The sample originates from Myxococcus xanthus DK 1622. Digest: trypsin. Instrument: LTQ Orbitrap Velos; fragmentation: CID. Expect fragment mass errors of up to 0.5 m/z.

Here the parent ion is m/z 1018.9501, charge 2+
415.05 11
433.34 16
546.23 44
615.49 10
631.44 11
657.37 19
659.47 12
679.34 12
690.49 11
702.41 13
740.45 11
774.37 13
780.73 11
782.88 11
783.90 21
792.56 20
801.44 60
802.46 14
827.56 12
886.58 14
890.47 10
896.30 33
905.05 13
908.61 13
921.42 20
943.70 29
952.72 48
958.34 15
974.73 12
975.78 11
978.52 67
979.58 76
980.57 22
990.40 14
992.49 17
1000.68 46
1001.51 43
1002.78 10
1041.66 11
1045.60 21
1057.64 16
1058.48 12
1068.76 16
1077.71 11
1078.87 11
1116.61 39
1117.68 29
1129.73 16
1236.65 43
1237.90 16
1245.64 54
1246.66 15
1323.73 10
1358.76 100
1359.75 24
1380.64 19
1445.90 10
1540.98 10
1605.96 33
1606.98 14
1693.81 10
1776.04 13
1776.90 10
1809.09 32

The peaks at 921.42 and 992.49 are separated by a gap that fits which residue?
Difference 71.07, in line with alanine (A) (residue mass 71.04).

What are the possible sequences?
KTDSPGAGSPFAEISDDDID
Confidence: high, 99%

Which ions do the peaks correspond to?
{"b7": 657.37, "y6": 679.34, "y7-H2O": 774.37, "b9": 801.44, "b9 isotope": 802.46, "b18++": 896.30, "y8": 921.42, "b19++": 952.72, "y9": 992.49, "b11": 1045.60, "b12": 1116.61, "b12 isotope": 1117.68, "y11": 1236.65, "b13": 1245.64, "b13 isotope": 1246.66, "y12": 1323.73, "b14": 1358.76, "b14 isotope": 1359.75, "y13": 1380.64, "b15": 1445.90, "y16": 1605.96, "y16 isotope": 1606.98}

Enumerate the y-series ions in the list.
y6, y8, y9, y11, y12, y13 and y16.

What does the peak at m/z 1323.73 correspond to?
At m/z 1323.73 the ion is y12, which denotes the last 12 residues (SPFAEISDDDID), charge 1+.